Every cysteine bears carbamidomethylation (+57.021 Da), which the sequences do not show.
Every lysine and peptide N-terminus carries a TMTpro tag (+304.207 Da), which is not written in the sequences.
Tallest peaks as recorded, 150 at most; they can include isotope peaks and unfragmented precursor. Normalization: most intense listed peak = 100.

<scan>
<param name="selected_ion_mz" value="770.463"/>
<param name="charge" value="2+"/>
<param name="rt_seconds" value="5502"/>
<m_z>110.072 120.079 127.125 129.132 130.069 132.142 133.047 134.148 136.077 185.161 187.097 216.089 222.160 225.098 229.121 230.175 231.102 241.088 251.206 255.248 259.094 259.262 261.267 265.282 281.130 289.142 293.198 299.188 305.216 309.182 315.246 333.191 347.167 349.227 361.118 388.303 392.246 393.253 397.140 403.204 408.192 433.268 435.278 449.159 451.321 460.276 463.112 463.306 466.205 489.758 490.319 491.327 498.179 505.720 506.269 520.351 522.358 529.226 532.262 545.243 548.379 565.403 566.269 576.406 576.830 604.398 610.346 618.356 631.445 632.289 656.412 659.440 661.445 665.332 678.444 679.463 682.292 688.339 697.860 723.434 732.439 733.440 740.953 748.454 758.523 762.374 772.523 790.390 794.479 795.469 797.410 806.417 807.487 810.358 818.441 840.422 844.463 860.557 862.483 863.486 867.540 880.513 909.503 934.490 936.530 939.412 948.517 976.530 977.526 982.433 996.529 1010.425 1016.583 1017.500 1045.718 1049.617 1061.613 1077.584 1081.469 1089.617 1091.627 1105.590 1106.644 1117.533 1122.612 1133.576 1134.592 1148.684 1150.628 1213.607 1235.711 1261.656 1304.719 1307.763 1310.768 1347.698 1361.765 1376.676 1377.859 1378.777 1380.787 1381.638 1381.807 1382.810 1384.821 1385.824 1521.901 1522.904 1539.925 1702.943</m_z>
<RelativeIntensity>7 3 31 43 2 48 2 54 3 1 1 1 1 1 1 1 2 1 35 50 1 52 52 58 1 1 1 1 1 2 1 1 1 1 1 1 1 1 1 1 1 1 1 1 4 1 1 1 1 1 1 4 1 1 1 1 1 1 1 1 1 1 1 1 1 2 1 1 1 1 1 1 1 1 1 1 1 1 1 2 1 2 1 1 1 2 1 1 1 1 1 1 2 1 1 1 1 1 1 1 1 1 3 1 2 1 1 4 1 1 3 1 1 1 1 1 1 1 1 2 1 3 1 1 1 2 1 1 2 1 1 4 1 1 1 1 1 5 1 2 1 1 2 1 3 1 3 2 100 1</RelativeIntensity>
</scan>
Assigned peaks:
451.321,y1 +K
678.444,y3 +NI
807.487,y4 +E
936.530,y5 +E
1049.617,y6 +I
1148.684,y7 +V
392.246,b1 +S
604.398,b3 +VI
733.440,b4 +E
862.483,b5 +E
976.530,b6 +N
1089.617,b7 +I
576.406,a3
1061.613,a7
1539.925,precursor
305.216,tag ion
127.125,tag reporter
129.132,tag reporter
132.142,tag reporter
134.148,tag reporter
863.486,b5 isotope
977.526,b6 isotope
First choice: SVIEENIK
Estimated confidence: high, 90%
Close rivals: none close
Modified residues: only the fixed ones | Bonds covered: 7 of 7 | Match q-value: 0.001 | Precursor neutral mass: 1538.911 Da

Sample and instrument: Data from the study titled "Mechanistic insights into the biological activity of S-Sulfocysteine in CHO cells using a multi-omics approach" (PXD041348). organism=Cricetulus griseus. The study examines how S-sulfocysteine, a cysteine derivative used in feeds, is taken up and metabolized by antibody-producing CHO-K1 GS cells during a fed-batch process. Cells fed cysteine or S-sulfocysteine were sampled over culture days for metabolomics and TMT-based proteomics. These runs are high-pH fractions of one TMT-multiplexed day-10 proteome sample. Experimental condition: run type: fraction series; strain: CHO-K1 GS; material: cells; extract: tryptic peptides, high pH reversed-phase fraction; fraction: fraction 2. Enzyme: trypsin. Mass spectrometer used: timsTOF Pro.